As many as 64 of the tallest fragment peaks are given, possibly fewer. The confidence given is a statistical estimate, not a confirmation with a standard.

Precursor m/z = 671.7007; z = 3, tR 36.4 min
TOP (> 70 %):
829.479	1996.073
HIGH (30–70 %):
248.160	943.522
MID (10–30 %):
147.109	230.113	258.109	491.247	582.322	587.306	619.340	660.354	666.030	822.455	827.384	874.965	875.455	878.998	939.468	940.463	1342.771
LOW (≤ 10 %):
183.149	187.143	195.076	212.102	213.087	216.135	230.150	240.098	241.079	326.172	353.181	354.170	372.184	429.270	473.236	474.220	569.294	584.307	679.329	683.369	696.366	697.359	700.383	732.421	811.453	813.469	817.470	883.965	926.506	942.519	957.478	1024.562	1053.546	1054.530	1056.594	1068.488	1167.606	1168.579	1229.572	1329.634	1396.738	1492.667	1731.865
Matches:
1. QEISKEELLNPIKQDTK (confident, 99%)
Modifications: none; Chemical formula: C87H149N23O31; Error: +0.6 ppm; Matched intensity: 58%; Backbone bonds with an ion: 8 of 16; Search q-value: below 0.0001; Protein match: Inorganic pyrophosphatase (SMACR_00229, A0A8S9A903); Measured neutral mass: 2012.080 Da; Residues the ladder does not order: Q1-E2, I3-L8, Q14-D15, T16-K17
Ions assigned:
- 829.48: y7
- 248.16: y2
- 943.52: y8
- 619.34: y5
- 940.46: b8-NH3
- 874.97: b15-NH3(2+)
- 582.32: int PIKQD
- 827.38: b7-NH3
- 258.11: b2
- 491.25: y4
- 230.11: a2
- 666.03: precursor-NH3(3+)
- 939.47: b8-H2O
- 230.15: y2-H2O
- 926.51: y8-NH3
- 732.42: y6
- 1056.59: y9
- 240.10: b2-H2O
- 1053.55: b9-NH3
- 1167.61: b10-NH3
- 811.45: y7-H2O
- 474.22: y4-NH3
- 569.29: b5-NH3
- 353.18: b3-H2O
- 354.17: b3-NH3
- 957.48: b8
- 212.10: int NP
- 241.08: b2-NH3
- 473.24: y4-H2O
- 697.36: b6-H2O
- 584.31: b10-NH3(2+)
- 683.37: int PIKQDT
- 216.14: int SK

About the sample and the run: The sample is from Sordaria macrospora. Recorded for this sample: strain: R19027 (wild type); genotype: wild type; genome: PRJNA391581; material: mycelium; time: 7 days; medium: BMM liquid medium; method: trypsin digestion, pH 8. The digest was prepared with trypsin.